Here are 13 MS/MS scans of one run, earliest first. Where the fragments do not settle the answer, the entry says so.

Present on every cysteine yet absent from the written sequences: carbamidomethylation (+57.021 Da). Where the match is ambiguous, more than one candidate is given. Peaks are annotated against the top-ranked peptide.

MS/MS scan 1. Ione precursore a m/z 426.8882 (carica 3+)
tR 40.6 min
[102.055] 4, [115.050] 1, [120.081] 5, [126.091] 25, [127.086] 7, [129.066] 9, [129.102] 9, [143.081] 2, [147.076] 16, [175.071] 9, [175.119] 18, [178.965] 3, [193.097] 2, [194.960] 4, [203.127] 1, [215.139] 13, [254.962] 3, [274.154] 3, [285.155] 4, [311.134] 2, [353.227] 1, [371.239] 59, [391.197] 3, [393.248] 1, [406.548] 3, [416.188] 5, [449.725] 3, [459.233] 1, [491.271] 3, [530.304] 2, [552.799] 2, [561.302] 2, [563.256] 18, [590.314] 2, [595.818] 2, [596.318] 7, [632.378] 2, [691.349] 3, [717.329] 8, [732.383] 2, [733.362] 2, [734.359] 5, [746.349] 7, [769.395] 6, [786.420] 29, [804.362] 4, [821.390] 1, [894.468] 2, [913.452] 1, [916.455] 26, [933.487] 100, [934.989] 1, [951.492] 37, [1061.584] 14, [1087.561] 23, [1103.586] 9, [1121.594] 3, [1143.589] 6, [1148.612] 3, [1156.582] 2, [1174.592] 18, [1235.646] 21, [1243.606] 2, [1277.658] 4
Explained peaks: 175.119 (y1); 371.239 (y3); 786.420 (y7); 933.487 (y8); 1103.586 (y9); 595.818 (y10^2); 175.071 (b2); 353.227 (y3-18); 769.395 (y7-17); 916.455 (y8-17); 147.076 (a2); 1277.658 (p); 416.188 (int. GSRD); 120.081 (imm. F); 126.091 (imm. K(ac)-17); 596.318 (y10^2 13C)
Candidates, best first:
  SSK[Acetyl]FGSRDPVR isolated at M+1: 0.90
Chemical formula: C54H88N18O18

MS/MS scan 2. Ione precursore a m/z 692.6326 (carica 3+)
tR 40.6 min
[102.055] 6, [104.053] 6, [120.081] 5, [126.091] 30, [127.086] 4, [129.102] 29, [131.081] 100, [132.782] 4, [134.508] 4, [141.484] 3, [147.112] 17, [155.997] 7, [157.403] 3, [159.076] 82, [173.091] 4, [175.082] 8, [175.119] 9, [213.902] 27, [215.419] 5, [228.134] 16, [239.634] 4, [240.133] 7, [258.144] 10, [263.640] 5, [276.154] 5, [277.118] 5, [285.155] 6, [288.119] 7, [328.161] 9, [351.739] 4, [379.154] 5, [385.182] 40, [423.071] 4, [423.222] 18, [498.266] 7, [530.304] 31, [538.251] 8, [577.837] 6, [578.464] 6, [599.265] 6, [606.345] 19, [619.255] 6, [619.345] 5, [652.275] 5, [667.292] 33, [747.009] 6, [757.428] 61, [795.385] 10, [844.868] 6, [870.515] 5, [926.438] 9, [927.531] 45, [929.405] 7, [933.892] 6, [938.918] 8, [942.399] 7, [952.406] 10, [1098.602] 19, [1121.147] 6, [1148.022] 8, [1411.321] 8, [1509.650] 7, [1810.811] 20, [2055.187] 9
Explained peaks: 147.112 (y1); 276.154 (y2); 423.222 (y3); 538.251 (y4); 667.292 (y5); 795.385 (y6); 159.076 (b2); 288.119 (b3); 129.102 (y1-18); 258.144 (y2-18); 131.081 (a2); 102.055 (imm. E); 104.053 (imm. M); 120.081 (imm. F); 126.091 (imm. K(ac)-17)
Candidates, best first:
  SAETEK[Acetyl]EM[Oxidation]ANMKEDFEK isolated at M+1: 0.75
  SAETEK[Acetyl]EM[Oxidation]AN[Deamidated]MKEDFEK: 0.10
  SAETEK[Acetyl]EMANM[Oxidation]KEDFEK isolated at M+1: 0.10

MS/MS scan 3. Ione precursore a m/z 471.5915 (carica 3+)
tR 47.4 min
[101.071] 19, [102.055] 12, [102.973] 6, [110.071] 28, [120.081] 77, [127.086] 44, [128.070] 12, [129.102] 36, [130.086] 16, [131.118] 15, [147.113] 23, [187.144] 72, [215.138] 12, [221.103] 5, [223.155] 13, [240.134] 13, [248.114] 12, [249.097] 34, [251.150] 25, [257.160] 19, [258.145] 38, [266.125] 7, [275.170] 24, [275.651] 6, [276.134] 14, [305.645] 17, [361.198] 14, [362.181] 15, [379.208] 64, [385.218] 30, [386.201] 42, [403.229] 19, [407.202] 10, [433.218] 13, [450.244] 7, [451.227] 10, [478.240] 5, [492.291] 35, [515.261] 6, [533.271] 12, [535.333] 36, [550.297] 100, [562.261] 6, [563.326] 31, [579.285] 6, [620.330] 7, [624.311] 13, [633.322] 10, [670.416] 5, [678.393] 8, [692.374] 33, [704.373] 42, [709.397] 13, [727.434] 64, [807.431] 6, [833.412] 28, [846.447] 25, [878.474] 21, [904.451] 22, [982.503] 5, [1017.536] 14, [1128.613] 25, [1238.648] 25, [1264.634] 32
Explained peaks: 147.113 (y1); 275.170 (y2); 403.229 (y3); 550.297 (y4); 275.651 (y4^2); 379.208 (b3); 492.291 (b4); 563.326 (b5); 692.374 (b6); 129.102 (y1-18); 130.086 (y1-17); 257.160 (y2-18); 258.145 (y2-17); 385.218 (y3-18); 386.201 (y3-17); 533.271 (y4-17); 361.198 (b3-18); 362.181 (b3-17); 535.333 (a5); 450.244 (int. QHLA); 451.227 (int. HLAE); 101.071 (imm. Q); 102.055 (imm. E); 110.071 (imm. H); 120.081 (imm. F)
Candidates, best first:
  LQHLAEK[Acetyl]FQQK isolated at M+1: 0.98
Chemical formula: C64H102N18O18

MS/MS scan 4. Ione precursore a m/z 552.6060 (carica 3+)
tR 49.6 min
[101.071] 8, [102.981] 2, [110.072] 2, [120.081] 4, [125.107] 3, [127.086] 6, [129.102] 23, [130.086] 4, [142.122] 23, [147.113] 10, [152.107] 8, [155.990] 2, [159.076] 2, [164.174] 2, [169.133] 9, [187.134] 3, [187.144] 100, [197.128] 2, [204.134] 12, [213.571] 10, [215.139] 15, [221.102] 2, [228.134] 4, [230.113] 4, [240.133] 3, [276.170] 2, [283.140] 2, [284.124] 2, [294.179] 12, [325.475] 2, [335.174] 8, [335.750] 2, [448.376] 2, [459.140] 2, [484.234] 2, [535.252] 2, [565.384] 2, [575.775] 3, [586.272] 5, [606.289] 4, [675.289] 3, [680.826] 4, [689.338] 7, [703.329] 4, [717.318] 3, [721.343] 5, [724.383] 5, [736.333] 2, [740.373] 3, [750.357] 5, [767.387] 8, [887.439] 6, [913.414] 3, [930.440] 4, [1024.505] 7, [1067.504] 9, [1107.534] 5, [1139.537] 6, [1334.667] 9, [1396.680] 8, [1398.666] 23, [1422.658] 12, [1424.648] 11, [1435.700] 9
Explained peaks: none made
Candidates, best first: no peptide assigned

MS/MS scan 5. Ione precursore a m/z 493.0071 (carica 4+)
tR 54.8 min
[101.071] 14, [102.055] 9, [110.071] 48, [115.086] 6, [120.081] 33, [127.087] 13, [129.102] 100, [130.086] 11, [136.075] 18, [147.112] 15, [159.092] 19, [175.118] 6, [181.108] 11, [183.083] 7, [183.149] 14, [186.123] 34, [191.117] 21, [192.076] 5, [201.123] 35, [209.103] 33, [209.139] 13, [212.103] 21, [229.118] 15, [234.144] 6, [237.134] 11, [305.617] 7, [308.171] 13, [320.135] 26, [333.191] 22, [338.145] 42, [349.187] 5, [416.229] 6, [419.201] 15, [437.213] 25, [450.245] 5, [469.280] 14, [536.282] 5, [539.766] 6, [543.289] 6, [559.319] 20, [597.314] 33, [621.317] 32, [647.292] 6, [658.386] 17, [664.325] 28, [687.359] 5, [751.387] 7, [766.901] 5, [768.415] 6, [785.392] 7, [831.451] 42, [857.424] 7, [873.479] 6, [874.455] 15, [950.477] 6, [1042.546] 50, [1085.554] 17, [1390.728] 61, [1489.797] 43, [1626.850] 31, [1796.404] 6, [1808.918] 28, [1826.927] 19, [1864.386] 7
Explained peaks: 147.112 (y1); 333.191 (y2); 621.317 (y4); 831.451 (y6); 416.229 (y6^2); 1042.546 (y8); 229.118 (b2); 437.213 (b4); 536.282 (b5); 129.102 (y1-18); 130.086 (y1-17); 419.201 (b4-18); 201.123 (a2); 308.171 (int. AHV); 320.135 (int. EAH-18); 338.145 (int. EAH); 102.055 (imm. E); 110.071 (imm. H); 136.075 (imm. Y); 159.092 (imm. W)
Candidates, best first:
  VEAHVYGK[Acetyl]PNPICKWK isolated at M+1: 0.99
Chemical formula: C91H138N24O23S

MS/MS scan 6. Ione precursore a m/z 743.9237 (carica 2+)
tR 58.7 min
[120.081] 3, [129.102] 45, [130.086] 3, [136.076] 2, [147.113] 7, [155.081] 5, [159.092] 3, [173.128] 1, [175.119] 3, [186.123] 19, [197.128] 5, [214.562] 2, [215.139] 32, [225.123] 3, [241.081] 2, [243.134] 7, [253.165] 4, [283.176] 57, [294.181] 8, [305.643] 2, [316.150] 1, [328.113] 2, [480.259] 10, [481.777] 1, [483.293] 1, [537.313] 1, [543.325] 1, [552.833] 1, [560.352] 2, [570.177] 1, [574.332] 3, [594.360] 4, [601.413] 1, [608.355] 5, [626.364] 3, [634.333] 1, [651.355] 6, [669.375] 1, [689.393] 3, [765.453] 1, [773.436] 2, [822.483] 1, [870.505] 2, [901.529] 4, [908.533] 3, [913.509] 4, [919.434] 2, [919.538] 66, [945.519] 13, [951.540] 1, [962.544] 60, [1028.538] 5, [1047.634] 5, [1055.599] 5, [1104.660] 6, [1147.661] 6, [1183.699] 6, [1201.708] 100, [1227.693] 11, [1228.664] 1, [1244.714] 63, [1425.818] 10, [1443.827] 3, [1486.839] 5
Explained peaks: 147.113 (y1); 294.181 (y2); 480.259 (y3); 608.355 (y4); 822.483 (y6); 919.538 (y7); 1147.661 (y9); 574.332 (y9^2); 1244.714 (y10); 243.134 (b2); 129.102 (y1-18); 130.086 (y1-17); 901.529 (y7-18); 537.313 (y8-17^2); 1227.693 (y10-17); 225.123 (b2-18); 215.139 (a2); 1486.839 (p); 483.293 (int. K[Carbamyl]PTI); 626.364 (int. PTIKW); 773.436 (int. PTIKWF); 120.081 (imm. F); 159.092 (imm. W)
Candidates, best first:
  ELPGK[Carbamyl]PTIKWFK: 0.25
  ELPGKPTIK[Carbamyl]WFK: 0.10
  another sequence or form: 0.65
The site of the modification is ambiguous.

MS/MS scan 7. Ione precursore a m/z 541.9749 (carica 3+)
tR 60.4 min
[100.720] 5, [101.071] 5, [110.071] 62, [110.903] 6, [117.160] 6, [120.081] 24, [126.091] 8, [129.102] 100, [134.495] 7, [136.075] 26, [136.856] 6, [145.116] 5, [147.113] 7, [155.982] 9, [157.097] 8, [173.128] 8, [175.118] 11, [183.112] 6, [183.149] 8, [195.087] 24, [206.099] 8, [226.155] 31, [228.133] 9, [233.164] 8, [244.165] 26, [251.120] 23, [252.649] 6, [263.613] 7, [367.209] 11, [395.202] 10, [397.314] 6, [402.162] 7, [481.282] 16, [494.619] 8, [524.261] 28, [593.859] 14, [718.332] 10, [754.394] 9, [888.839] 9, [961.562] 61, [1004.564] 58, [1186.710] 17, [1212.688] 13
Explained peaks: 175.118 (y1); 524.261 (y3); 961.562 (y7); 481.282 (y7^2); 395.202 (b4); 183.112 (b2-18); 173.128 (a2); 367.209 (a4); 110.071 (imm. H); 126.091 (imm. K(ac)-17); 136.075 (imm. Y)
Candidates, best first:
  VTGHPK[Acetyl]PIVKWYR isolated at M+1: 0.50
  another sequence or form: 0.50

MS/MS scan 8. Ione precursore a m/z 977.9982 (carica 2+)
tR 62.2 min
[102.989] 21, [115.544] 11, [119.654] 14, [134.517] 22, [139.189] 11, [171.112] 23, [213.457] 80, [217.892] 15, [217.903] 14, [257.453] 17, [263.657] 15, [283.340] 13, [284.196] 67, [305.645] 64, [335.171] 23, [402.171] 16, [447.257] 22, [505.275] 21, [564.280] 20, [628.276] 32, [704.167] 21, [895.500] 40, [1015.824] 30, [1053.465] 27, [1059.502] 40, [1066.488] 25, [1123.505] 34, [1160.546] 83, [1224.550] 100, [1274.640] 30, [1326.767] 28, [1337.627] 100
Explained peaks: 628.276 (y5); 1066.488 (y9); 1123.505 (y10); 1224.550 (y11); 1337.627 (y12); 171.112 (b2); 284.196 (b3); 447.257 (b4); 564.280 (y5-64); 1059.502 (y10-64); 1160.546 (y11-64)
Candidates, best first:
  VAIYK[Acetyl]LTGAVMHYGNM[Oxidation]K isolated at M+1: 0.90
  VAIYK[Acetyl]LTGAVM[Oxidation]HYGNMK isolated at M+1: 0.05
The site of the modification is ambiguous.
Chemical formula: C88H140N22O24S2

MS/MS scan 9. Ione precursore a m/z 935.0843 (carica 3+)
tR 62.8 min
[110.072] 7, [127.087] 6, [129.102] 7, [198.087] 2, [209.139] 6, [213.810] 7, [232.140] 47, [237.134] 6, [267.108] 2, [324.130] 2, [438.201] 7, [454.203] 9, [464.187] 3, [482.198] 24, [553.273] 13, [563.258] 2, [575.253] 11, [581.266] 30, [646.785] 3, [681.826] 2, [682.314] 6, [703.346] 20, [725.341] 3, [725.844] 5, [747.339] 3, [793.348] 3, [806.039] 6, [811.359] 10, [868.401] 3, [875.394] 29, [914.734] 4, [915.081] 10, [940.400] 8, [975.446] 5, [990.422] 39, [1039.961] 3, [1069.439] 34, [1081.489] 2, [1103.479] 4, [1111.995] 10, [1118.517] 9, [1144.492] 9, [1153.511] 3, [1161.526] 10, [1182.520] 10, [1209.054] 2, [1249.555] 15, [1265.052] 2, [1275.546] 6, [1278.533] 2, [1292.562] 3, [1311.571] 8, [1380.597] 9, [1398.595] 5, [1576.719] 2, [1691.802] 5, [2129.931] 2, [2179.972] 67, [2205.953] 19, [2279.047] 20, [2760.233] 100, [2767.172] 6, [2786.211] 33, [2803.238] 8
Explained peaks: 232.140 (y2); 575.253 (y5); 703.346 (y6); 875.394 (y8); 438.201 (y8^2); 990.422 (y9); 482.198 (b5); 581.266 (b6); 682.314 (b7); 811.359 (b8); 940.400 (b9); 1069.439 (b10); 1182.520 (b11); 1311.571 (b12); 1398.595 (b13); 198.087 (b3-18); 464.187 (b5-18); 563.258 (b6-18); 793.348 (b8-18); 1380.597 (b13-18); 747.339 (b14-18^2); 454.203 (a5); 553.273 (a6); 209.139 (int. HV-28); 237.134 (int. HV); 267.108 (int. EH); 324.130 (int. GEH); 110.072 (imm. H)
Candidates, best first:
  ASGEHVTEEEIESLMK[Acetyl]DGDKNNDGR isolated at M+1: 0.99
Chemical formula: C112H180N34O48S

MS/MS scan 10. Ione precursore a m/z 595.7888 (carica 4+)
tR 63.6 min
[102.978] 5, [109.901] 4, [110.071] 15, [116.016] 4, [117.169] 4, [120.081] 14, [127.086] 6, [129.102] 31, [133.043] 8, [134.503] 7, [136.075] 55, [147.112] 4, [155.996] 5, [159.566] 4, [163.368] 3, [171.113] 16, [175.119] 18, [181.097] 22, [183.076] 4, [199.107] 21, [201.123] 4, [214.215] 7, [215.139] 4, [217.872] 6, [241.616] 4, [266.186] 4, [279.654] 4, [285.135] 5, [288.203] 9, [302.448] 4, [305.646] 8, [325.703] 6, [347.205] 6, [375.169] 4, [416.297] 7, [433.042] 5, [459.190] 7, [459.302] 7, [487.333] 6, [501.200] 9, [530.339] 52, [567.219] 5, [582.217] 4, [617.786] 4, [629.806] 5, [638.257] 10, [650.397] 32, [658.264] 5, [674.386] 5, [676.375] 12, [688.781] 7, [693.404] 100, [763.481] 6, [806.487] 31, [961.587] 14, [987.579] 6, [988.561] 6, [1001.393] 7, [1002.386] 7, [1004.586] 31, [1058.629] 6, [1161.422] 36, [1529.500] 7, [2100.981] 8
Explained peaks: 175.119 (y1); 288.203 (y2); 416.297 (y3); 487.333 (y4); 650.397 (y5); 325.703 (y5^2); 763.481 (y6); 961.587 (y8); 375.169 (int. CLT); 674.386 (int. PTIYAK); 110.071 (imm. H); 133.043 (imm. C(cam)); 136.075 (imm. Y)
Candidates, best first:
  K[Acetyl]HNNCM[Oxidation]AECLTPTIYAKLR isolated at M+2: 0.65
  K[Acetyl]HNN[Deamidated]CM[Oxidation]AECLTPTIYAKLR isolated at M+1: 0.10
  K[Acetyl]HN[Deamidated]NCM[Oxidation]AECLTPTIYAKLR isolated at M+1: 0.10
  another sequence or form: 0.15
Either deamidation, or the instrument picked a heavier isotope.

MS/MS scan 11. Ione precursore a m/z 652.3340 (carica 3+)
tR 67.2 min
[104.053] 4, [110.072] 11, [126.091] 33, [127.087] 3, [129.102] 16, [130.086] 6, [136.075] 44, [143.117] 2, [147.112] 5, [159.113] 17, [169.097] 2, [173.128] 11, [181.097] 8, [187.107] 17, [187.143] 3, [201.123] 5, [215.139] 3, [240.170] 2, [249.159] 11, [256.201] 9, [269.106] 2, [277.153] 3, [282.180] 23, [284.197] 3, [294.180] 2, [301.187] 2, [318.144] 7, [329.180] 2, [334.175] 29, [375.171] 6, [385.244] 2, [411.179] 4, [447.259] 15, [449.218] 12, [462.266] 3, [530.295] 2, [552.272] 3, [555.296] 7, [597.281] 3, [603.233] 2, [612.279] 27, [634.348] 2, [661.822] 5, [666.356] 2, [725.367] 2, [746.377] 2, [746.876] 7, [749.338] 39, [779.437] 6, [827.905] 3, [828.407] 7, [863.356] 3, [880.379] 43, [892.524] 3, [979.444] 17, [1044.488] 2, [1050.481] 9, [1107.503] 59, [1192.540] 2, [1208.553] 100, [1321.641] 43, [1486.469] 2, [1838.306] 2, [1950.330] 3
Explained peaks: 147.112 (y1); 449.218 (y4); 612.279 (y5); 749.338 (y6); 375.171 (y6^2); 880.379 (y7); 979.444 (y8); 1050.481 (y9); 1107.503 (y10); 1208.553 (y11); 1321.641 (y12); 746.377 (y13^2); 827.905 (y14^2); 552.272 (y14^3); 187.107 (b2); 129.102 (y1-18); 130.086 (y1-17); 863.356 (y7-17); 169.097 (b2-18); 282.180 (b3-18); 159.113 (a2); 173.128 (int. SI-28); 187.143 (int. LT-28); 201.123 (int. SI); 215.139 (int. LT); 249.159 (int. IY-28); 256.201 (int. K[Acetyl]L-28); 269.106 (int. MH); 277.153 (int. IY); 284.197 (int. K[Acetyl]L); 329.180 (int. TGAV); 334.175 (int. YK[Acetyl]); 385.244 (int. K[Acetyl]LT); 447.259 (int. IYK[Acetyl]); 104.053 (imm. M); 110.072 (imm. H); 126.091 (imm. K(ac)-17); 136.075 (imm. Y); 143.117 (imm. K(ac)); 746.876 (y13^2 13C); 828.407 (y14^2 13C)
Candidates, best first:
  VSIYK[Acetyl]LTGAVMHYGNMK isolated at M+1: 0.99
Chemical formula: C88H140N22O24S2

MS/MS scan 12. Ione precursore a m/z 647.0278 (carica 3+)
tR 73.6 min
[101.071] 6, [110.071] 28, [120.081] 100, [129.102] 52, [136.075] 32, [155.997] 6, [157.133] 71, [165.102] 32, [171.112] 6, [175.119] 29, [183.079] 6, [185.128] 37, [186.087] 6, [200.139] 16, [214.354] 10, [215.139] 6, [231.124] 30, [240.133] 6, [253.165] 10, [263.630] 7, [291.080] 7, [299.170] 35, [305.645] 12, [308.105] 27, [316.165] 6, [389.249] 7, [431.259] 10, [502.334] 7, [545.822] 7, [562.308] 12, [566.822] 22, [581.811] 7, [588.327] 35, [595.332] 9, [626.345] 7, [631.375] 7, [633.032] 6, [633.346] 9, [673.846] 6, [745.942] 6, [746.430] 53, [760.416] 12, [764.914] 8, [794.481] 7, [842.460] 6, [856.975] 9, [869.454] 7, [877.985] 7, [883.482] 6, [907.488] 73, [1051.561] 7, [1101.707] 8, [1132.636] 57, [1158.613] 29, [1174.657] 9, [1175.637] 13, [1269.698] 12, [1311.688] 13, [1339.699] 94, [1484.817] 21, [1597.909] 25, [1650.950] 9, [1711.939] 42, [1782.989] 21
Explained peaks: none made
Candidates, best first: none found

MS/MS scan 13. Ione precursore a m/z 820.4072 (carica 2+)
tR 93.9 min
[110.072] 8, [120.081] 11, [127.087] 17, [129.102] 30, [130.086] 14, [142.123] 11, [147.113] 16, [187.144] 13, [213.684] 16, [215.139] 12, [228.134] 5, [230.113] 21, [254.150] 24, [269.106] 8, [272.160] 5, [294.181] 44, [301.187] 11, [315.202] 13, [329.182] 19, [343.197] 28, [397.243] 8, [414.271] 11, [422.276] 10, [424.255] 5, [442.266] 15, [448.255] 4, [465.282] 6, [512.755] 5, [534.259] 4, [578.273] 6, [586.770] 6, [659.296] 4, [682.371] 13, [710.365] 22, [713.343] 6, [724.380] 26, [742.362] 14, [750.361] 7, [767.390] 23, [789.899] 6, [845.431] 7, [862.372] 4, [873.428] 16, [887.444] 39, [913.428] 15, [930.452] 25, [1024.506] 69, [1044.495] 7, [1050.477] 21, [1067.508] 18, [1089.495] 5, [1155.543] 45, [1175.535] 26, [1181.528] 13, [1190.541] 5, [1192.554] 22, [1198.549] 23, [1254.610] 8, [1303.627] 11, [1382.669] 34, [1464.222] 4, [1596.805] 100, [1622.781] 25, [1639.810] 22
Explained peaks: 147.113 (y1); 294.181 (y2); 465.282 (y3); 767.390 (y6); 1067.508 (y8); 534.259 (y8^2); 1198.549 (y9); 713.343 (y12^2); 215.139 (b2); 272.160 (b3); 343.197 (b4); 442.266 (b5); 710.365 (b7); 873.428 (b8); 930.452 (b9); 1044.495 (b10); 1175.535 (b11); 129.102 (y1-18); 130.086 (y1-17); 448.255 (y3-17); 750.361 (y6-17); 913.428 (y7-17); 1050.477 (y8-17); 1181.528 (y9-17); 254.150 (b3-18); 424.255 (b5-18); 187.144 (a2); 315.202 (a4); 414.271 (a5); 682.371 (a7); 845.431 (a8); 1639.810 (p); 228.134 (int. GAV); 230.113 (int. TGA); 329.182 (int. TGAV); 110.072 (imm. H); 120.081 (imm. F)
Candidates, best first:
  LTGAVMHYGNMK[Carbamyl]FK: 0.90
Chemical formula: C73H114N20O19S2

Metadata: Sample organism: Mus musculus. The study asks how reduced PABPN1 levels cause muscle wasting by comparing proteome and acetylome of mouse muscles expressing shRNA against PABPN1 with control muscles. Acetylated peptides were enriched with anti-acetyl-lysine beads and analysed alongside total proteomes. Muscle protein reduced (DTT), alkylated (IAA), trypsin-digested; acetyl-lysine peptides enriched with PTMScan immunoaffinity beads, C18 cleanup; one-hour gradient on Q Exactive HF, technical duplicates. The sample: genotype: PABPN1 knockdown (shRNA); extract: acetyl-lysine peptide enrichment. The enzyme used for digestion was trypsin.